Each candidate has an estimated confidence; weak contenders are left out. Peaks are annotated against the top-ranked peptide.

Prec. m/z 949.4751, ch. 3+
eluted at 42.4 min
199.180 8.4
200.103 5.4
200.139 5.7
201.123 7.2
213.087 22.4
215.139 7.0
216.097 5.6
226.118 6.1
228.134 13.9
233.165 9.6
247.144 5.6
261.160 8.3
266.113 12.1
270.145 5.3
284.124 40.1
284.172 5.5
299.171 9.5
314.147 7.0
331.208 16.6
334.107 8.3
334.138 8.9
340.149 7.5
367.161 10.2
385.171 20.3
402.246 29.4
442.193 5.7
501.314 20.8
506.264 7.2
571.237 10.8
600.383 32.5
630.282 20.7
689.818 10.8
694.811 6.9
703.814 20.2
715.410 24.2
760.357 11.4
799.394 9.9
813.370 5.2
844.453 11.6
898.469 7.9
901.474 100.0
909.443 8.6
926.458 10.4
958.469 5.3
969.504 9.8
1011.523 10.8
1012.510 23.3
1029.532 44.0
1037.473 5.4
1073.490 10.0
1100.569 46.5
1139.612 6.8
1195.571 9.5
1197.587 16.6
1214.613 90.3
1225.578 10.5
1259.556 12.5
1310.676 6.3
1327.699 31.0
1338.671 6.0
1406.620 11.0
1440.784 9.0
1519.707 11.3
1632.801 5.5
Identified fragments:
- 200.103: int. AQ
- 200.139: int. IN-CO
- 213.087: b2
- 228.134: int. IN
- 233.165: int. FL-CO
- 261.160: int. FL
- 266.113: b3-H2O
- 270.145: int. PAT
- 284.124: b3
- 299.171: int. INA
- 314.147: int. NAQ
- 331.208: y3
- 334.107: int. M(ox)GE
- 334.138: int. GEF
- 367.161: b4-H2O
- 385.171: b4
- 402.246: y4
- 442.193: b5
- 501.314: y5
- 506.264: y10-H2O^2
- 571.237: b6
- 600.383: y6
- 630.282: b12^2
- 694.811: b13-H2O^2
- 703.814: b13^2
- 715.410: y7
- 760.357: b14^2
- 813.370: b8
- 844.453: y8
- 898.469: a9
- 901.474: y9
- 909.443: b17^2
- 926.458: b9
- 1011.523: y10-H2O
- 1012.510: y10-NH3
- 1029.532: y10
- 1073.490: b10
- 1100.569: y11
- 1197.587: y12-NH3
- 1214.613: y12
- 1259.556: b12
- 1310.676: y13-NH3
- 1327.699: y13
- 1406.620: b13
- 1440.784: y14
- 1519.707: b14
- 1632.801: b15
Plausible peptides:
#1 DPATGENKLM(ox)GEFLINAQGEDVVAGVR (0.99)
Calculated mass: 2845.3916 Da; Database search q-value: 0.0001; Neutral mass: 2845.403 Da; Stretches of unproven order: D1-P2, N7-K8, G11-E12, G25-R27

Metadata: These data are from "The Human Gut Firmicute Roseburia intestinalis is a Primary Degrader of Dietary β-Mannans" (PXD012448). Organism of origin: Roseburia intestinalis L1-82. Conditions of this sample: strain: L1-82; genome: PRJNA30005; medium: YCFA with 0.5% glucose; time: mid-exponential phase. The protease used was trypsin. Note that the data were acquired on Q Exactive with HCD fragmentation.